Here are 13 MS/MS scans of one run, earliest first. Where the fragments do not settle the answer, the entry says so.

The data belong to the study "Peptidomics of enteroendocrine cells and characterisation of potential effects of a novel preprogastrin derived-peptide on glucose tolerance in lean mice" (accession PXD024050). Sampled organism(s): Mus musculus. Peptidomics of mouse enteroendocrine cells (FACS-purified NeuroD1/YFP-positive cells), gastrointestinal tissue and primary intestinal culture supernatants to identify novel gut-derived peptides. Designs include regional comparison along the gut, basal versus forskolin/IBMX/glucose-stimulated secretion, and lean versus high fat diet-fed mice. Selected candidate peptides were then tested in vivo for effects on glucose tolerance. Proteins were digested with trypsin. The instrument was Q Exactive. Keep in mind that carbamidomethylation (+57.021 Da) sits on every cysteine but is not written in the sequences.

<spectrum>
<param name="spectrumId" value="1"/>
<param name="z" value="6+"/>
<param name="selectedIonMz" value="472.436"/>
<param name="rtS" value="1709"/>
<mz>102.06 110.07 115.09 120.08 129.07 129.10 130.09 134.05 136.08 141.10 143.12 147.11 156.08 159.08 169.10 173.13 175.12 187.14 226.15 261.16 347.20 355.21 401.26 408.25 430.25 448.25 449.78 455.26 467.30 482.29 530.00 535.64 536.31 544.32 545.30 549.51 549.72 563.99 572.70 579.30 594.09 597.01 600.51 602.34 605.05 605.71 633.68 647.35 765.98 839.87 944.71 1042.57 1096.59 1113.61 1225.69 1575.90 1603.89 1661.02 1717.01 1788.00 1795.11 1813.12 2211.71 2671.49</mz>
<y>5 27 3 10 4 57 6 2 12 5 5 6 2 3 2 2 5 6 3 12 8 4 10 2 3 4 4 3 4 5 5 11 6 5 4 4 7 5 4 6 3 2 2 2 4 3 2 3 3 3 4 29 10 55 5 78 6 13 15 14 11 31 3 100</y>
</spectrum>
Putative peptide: SAHQVARYRPRAPIIAVTRNPQTAR 90%
Assigned peaks:
110.07: imm. H
136.08: imm. Y
141.10: int AP-CO
159.08: b_2
169.10: int AP
175.12: y_1
347.20: y_3
1042.57: y_9
1096.59: y_10-NH3
1113.61: y_10
1575.90: a_14
1603.89: b_14
1717.01: b_15
1788.00: b_16
2671.49: y_23

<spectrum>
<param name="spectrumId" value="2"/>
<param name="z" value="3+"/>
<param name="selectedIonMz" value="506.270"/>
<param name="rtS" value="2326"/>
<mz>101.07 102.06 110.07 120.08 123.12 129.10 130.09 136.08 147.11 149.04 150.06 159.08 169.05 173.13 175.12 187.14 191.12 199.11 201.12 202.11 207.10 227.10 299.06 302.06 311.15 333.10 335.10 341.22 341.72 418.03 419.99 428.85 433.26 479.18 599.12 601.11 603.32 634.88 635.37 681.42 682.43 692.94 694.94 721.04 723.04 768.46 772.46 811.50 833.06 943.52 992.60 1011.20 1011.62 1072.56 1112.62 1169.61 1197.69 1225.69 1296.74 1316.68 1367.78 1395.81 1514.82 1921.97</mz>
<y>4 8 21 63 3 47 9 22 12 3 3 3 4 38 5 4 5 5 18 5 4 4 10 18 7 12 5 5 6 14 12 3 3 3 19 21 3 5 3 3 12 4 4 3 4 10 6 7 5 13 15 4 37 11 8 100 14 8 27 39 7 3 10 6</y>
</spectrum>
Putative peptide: SLFPEGNPKEASLK 90%
Assigned peaks:
102.06: imm. E
120.08: imm. F
129.10: y_1-H2O
130.09: y_1-NH3
147.11: y_1
173.13: a_2
201.12: b_2
772.46: y_7
943.52: y_9
1072.56: y_10
1169.61: y_11
1316.68: y_12

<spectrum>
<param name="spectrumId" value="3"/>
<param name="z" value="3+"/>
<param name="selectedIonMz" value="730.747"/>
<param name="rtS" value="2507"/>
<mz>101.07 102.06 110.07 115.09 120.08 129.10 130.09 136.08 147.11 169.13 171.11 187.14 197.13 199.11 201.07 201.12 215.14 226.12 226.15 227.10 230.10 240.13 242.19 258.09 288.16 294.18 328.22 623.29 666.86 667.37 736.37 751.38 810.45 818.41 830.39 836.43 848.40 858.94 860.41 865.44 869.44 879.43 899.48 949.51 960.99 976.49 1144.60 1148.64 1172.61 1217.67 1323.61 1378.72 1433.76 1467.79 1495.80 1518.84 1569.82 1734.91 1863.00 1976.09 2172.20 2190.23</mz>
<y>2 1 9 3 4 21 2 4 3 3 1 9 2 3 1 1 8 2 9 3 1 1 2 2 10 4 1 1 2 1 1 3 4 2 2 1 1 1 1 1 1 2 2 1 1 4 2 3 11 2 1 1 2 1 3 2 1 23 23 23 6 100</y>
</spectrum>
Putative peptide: TLLKDTTVTGLGRGQQQVFK 90%
Assigned peaks:
101.07: imm. Q
120.08: imm. F
129.10: y_1-H2O
130.09: y_1-NH3
147.11: y_1
187.14: a_2
197.13: y_3++
215.14: b_2
294.18: y_2
328.22: b_3
810.45: y_15++
1217.67: y_11
1518.84: y_14
1734.91: y_16
1863.00: y_17
1976.09: y_18
2190.23: prec

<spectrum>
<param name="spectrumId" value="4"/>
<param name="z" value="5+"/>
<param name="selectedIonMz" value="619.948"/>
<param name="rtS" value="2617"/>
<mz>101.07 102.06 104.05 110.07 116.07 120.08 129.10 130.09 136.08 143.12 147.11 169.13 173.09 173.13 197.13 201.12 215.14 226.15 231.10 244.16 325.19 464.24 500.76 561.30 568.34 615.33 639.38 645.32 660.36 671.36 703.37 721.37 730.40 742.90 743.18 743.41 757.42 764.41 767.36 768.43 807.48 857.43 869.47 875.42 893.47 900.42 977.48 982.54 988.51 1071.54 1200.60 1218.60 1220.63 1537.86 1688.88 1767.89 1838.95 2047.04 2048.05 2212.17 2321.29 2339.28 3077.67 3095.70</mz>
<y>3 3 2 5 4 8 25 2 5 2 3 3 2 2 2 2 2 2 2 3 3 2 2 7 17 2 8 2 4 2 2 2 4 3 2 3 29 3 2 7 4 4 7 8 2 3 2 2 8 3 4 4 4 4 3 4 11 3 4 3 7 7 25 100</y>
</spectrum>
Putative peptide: KPVQSGPLKISSVSEVMKDSKLPVAQSQK 90%
Assigned peaks:
101.07: imm. Q
102.06: imm. E
104.05: imm. M
129.10: y_1-H2O
130.09: y_1-NH3
147.11: y_1
173.09: y_3-NH3++
226.15: b_2
325.19: int PVQ
561.30: y_5
568.34: b_11++
660.36: y_6
730.40: y_13++
757.42: y_7
807.48: b_8
1537.86: b_15
2048.05: y_19
2321.29: b_22-H2O
2339.28: b_22
3095.70: prec

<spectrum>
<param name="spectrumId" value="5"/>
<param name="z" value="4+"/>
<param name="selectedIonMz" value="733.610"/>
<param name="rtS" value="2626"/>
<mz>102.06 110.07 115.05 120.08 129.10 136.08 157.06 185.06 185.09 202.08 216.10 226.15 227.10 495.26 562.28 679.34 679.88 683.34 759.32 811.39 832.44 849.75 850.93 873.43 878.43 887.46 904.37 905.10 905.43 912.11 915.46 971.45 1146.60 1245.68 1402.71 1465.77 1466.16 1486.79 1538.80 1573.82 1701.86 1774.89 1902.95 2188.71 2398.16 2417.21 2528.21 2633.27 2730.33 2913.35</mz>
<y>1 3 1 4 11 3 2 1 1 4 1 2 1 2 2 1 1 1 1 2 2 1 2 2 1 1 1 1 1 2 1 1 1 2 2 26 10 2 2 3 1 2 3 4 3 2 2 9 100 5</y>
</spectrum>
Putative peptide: SNPSEQEEKEAESQLVKADEMQRLR 90%
Assigned peaks:
102.06: imm. E
185.06: b_2-NH3
185.09: int PS
202.08: b_2
216.10: int SQ
679.88: y_11++
683.34: y_23++++
832.44: y_6
878.43: y_22+++
887.46: y_15++
1146.60: y_9
1245.68: y_10
1486.79: y_12
1573.82: y_13
1902.95: y_16
2417.21: y_20
2528.21: y_21-H2O
2633.27: y_22
2730.33: y_23

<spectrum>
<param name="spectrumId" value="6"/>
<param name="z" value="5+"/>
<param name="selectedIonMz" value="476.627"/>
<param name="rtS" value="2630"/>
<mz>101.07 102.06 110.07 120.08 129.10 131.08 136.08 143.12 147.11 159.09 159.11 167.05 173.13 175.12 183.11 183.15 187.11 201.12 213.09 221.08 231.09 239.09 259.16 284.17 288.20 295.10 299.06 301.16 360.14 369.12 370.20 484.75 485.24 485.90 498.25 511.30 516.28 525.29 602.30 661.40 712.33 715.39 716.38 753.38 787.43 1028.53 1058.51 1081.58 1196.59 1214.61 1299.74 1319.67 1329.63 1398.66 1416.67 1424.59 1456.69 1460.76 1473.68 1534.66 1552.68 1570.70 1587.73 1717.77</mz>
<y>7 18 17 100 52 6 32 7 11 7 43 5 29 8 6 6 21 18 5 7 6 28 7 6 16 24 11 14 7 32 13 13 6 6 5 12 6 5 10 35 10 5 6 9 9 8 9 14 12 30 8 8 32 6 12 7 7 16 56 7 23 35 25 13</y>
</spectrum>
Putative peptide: SVVTEEFNGSDWERAMKEHK 90%
Assigned peaks:
102.06: imm. E
110.07: imm. H
120.08: imm. F
129.10: y_1-H2O
147.11: y_1
159.09: imm. W
159.11: a_2
173.13: int VT-CO
183.11: int VT-H2O
187.11: b_2
201.12: int VT
284.17: y_2
360.14: int TEE
498.25: b_5-H2O
1028.53: y_8
1196.59: y_9-H2O
1214.61: y_9
1329.63: y_10
1398.66: y_11-H2O
1416.67: y_11
1473.68: y_12
1570.70: y_13-NH3
1587.73: y_13
1717.77: y_14-NH3

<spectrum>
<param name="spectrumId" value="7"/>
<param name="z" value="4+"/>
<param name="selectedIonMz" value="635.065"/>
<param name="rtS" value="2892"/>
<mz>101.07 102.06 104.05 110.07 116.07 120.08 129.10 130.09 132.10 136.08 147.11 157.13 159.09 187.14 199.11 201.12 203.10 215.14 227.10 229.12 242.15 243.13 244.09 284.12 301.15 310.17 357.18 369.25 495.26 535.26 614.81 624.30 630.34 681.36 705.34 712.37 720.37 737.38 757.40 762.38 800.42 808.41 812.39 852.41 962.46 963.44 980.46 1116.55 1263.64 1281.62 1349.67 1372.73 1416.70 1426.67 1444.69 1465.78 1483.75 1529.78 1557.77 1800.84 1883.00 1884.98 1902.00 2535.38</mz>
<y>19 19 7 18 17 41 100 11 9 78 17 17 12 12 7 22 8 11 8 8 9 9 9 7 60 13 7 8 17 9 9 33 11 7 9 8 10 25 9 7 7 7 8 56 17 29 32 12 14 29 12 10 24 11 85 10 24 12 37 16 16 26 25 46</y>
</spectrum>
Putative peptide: KGDPHEMKVTSAYLQDIENAYK 99%
Assigned peaks:
102.06: imm. E
104.05: imm. M
110.07: imm. H
129.10: y_1-H2O
130.09: y_1-NH3
136.08: imm. Y
147.11: y_1
201.12: int VT
215.14: int IE-CO
229.12: int DI
242.15: int LQ
243.13: int IE
244.09: int QD
284.12: b_3-NH3
301.15: b_3
310.17: y_2
357.18: int LQD
495.26: y_4
535.26: b_5
624.30: y_5
720.37: y_6-NH3
737.38: y_6
852.41: y_7
962.46: y_8-H2O
963.44: y_8-NH3
980.46: y_8
1281.62: b_12
1426.67: b_13-H2O
1444.69: b_13
1529.78: a_14
1557.77: b_14
1800.84: b_16

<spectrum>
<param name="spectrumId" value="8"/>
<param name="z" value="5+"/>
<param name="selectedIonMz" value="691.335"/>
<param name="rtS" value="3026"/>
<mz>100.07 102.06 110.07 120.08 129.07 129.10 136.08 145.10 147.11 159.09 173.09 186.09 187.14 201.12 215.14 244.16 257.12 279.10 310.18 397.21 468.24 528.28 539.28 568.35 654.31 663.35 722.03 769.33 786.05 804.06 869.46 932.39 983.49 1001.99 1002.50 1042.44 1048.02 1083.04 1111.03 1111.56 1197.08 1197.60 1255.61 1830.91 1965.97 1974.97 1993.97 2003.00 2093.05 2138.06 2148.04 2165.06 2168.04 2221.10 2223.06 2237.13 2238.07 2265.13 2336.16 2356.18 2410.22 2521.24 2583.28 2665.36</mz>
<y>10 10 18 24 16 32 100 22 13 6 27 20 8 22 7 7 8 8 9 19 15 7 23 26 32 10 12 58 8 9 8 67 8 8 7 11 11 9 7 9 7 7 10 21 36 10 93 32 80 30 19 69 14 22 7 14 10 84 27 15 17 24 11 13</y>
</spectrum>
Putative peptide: ATPEERPKLEEFFARNSYVAGQYDDAASYK 90%
Assigned peaks:
102.06: imm. E
120.08: imm. F
129.07: int AG
129.10: y_1-H2O
136.08: imm. Y
145.10: a_2
147.11: y_1
173.09: b_2
186.09: int GQ
257.12: int AGQ
279.10: int YD
310.18: y_2
397.21: y_3
468.24: y_4
539.28: y_5
654.31: y_6
769.33: y_7
932.39: y_8
1042.44: y_9-H2O
2003.00: b_17
2148.04: b_18-H2O
2237.13: a_19
2265.13: b_19
2336.16: b_20
2521.24: b_22

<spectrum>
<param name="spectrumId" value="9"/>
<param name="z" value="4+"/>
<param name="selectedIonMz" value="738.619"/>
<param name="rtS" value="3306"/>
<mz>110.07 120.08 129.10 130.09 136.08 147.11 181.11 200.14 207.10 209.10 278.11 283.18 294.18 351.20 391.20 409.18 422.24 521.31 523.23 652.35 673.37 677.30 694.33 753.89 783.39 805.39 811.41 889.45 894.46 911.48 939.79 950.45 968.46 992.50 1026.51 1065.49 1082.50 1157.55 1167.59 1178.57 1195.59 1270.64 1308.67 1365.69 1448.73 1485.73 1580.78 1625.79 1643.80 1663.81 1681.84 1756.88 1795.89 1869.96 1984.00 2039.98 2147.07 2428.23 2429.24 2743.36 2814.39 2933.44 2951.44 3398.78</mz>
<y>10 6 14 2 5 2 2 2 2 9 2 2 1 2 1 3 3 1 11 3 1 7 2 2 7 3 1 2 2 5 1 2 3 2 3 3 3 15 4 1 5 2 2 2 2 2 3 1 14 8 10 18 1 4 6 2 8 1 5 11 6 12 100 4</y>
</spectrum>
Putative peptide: HAAENPGKYNILGTNTIMDKMMVAGFK 99%
Assigned peaks:
110.07: imm. H
120.08: imm. F
129.10: y_1-H2O
130.09: y_1-NH3
136.08: imm. Y
147.11: y_1
181.11: a_2
209.10: b_2
278.11: int YN
283.18: int PGK
294.18: y_2
351.20: y_3
391.20: int YNI
409.18: b_4
422.24: y_4
521.31: y_5
523.23: b_5
652.35: y_6
673.37: int PGKYNI
677.30: b_7
783.39: y_7
805.39: b_8
889.45: b_17-NH3++
894.46: y_8-NH3
911.48: y_8
950.45: b_9-H2O
968.46: b_9
992.50: y_18++
1026.51: y_9
1082.50: b_10
1157.55: y_10
1167.59: a_11
1178.57: b_11-NH3
1195.59: b_11
1270.64: y_11
1308.67: b_12
1365.69: b_13
1448.73: b_14-H2O
1485.73: y_13
1580.78: b_15
1625.79: y_15-H2O
1643.80: y_15
1663.81: b_16-H2O
1756.88: y_16
1869.96: y_17
1984.00: y_18
2147.07: y_19
2429.24: y_22
2743.36: y_25
2814.39: y_26
2951.44: prec

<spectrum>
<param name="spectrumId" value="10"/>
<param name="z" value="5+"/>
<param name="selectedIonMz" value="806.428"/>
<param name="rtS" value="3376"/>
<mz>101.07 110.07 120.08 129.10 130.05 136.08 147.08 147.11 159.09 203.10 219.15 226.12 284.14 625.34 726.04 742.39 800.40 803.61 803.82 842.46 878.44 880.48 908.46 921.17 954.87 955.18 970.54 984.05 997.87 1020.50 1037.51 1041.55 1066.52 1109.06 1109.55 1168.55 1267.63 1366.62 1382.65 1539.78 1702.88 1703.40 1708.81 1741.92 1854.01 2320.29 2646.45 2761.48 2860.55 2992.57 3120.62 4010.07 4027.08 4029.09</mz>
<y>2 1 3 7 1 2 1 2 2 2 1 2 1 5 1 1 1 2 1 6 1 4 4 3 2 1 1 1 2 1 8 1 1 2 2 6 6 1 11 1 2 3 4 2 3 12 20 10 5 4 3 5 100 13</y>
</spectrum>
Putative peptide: KRNPEPWEMVDPTQPQKLITINQQWKPVEELQK 90%
Assigned peaks:
101.07: imm. Q
129.10: y_1-H2O
147.11: y_1
159.09: imm. W
625.34: b_5
842.46: y_7
880.48: a_7
908.46: b_7
921.17: y_23+++
970.54: y_8
984.05: y_16++
997.87: y_25+++
1020.50: b_8-NH3
1037.51: b_8
1168.55: b_9
1267.63: b_10
1382.65: b_11
1708.81: b_14
1854.01: y_15
2320.29: y_19
2646.45: y_22
2761.48: y_23
2860.55: y_24
3120.62: y_26

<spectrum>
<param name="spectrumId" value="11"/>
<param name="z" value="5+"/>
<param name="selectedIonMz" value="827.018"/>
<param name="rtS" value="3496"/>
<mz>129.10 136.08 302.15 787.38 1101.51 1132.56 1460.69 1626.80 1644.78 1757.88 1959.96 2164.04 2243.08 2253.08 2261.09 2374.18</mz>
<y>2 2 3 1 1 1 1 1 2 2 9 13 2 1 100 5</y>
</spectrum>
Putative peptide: ATKSPEEGAETPVYLALLPPDAEGPHGQFVQDKKVEPW 60%; something unlisted 40%
Assigned peaks:
136.08: imm. Y
302.15: y_2
787.38: b_15++
1101.51: b_11
1460.69: b_14
1626.80: b_16-H2O
1644.78: b_16
1757.88: b_17
2164.04: y_19
2243.08: y_20-H2O
2261.09: y_20
2374.18: y_21

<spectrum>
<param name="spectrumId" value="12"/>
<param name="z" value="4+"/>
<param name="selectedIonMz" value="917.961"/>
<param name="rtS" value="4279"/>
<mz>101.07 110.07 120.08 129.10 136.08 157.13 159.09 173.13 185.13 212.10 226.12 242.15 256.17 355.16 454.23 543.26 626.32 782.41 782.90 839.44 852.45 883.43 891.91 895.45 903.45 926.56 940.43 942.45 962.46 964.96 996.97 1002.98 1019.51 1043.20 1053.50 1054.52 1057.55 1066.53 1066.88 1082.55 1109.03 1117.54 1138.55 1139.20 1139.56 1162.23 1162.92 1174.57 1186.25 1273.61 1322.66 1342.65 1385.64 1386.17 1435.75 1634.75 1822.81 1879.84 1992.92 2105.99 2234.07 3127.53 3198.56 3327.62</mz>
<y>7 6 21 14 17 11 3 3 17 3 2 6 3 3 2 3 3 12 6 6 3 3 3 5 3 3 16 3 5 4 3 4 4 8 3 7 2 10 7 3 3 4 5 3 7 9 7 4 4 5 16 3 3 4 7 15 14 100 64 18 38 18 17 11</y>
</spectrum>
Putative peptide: LAASEAATAISHQAIQILGGMGYVTEMPAERYYR 90%
Assigned peaks:
101.07: imm. Q
110.07: imm. H
136.08: imm. Y
157.13: a_2
185.13: b_2
242.15: int IQ
256.17: b_3
454.23: b_5-H2O
543.26: y_8++
626.32: b_13++
782.41: b_16++
940.43: y_16++
996.97: y_17++
1053.50: y_18++
1066.53: y_29+++
1109.03: y_19-NH3++
1117.54: y_19++
1138.55: y_31+++
1162.23: y_32+++
1273.61: y_22++
1322.66: b_14
1435.75: b_15
1634.75: y_13
1822.81: y_15
1879.84: y_16
1992.92: y_17
2105.99: y_18
2234.07: y_19

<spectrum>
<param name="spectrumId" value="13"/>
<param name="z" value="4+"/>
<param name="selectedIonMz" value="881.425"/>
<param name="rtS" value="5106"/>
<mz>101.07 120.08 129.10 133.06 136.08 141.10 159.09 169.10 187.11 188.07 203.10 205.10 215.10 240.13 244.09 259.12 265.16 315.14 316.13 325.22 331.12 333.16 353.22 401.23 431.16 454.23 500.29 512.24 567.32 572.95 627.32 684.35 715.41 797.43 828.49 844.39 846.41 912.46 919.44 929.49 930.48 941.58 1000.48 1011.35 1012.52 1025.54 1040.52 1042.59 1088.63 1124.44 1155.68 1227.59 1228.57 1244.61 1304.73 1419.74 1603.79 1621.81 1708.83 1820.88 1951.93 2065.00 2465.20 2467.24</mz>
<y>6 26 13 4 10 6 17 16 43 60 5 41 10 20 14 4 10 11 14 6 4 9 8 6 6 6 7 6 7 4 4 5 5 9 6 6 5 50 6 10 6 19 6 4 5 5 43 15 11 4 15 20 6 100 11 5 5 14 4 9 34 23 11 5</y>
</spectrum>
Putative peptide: DVPAALFSKLLFTDDSDSENLPFRPEGLDQW 90%
Assigned peaks:
101.07: imm. Q
120.08: imm. F
159.09: imm. W
187.11: a_2
205.10: y_1
215.10: b_2
240.13: int PAA
315.14: y_2-H2O
316.13: y_2-NH3
331.12: int SEN
333.16: y_2
353.22: int PAAL
401.23: int PFR
431.16: y_3-NH3
454.23: b_5
500.29: int PAALF
512.24: int PEGLD
567.32: b_6
627.32: int PFRPE
684.35: int PFRPEG
844.39: y_7
1000.48: y_8
1042.59: b_10
1155.68: b_11
1227.59: y_10-NH3
1244.61: y_10